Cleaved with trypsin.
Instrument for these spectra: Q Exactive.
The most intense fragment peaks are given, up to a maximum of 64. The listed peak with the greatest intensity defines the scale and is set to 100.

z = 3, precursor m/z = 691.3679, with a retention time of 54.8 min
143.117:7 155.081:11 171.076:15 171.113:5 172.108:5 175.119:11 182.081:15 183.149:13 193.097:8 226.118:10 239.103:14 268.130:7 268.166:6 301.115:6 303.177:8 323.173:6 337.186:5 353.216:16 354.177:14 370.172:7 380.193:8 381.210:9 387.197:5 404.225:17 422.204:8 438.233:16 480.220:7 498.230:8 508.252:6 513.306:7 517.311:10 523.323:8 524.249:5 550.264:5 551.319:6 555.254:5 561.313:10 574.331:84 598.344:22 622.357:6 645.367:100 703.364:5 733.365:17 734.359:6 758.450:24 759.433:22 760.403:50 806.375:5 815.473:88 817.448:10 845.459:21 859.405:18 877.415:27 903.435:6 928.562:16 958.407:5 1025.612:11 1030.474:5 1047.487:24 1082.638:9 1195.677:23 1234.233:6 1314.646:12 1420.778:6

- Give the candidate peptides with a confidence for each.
  GSPGAQGPPGAP(ox)GPLGIAGITGAR, 90%

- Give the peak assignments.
  143.117 = internal-LG-CO | 155.081 = internal-PG | 171.076 = internal-P(ox)G | 171.113 = internal-LG | 175.119 = y1 | 226.118 = internal-PGA | 268.130 = internal-P(ox)GP | 268.166 = internal-GPL | 303.177 = y3 | 323.173 = internal-PPGA | 354.177 = internal-PGAQ | 370.172 = b5 | 380.193 = internal-QGPP | 387.197 = y4-NH3 | 404.225 = y4 | 438.233 = internal-P(ox)GPLG | 480.220 = b6-H2O | 498.230 = b6 | 508.252 = internal-PGAQGP | 513.306 = y11^2 | 517.311 = y5 | 551.319 = internal-P(ox)GPLGI | 555.254 = b7 | 574.331 = y6 | 598.344 = y13^2 | 645.367 = y7 | 758.450 = y8 | 759.433 = y17^2 | 806.375 = b10 | 815.473 = y9 | 859.405 = b11-H2O | 877.415 = b11 | 928.562 = y10 | 1025.612 = y11 | 1047.487 = b13 | 1082.638 = y12 | 1195.677 = y13 | 1314.646 = b16 | 1420.778 = y16

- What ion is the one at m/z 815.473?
  That peak, m/z 815.473, is y9: the last 9 residues (GIAGITGAR), charge 1+.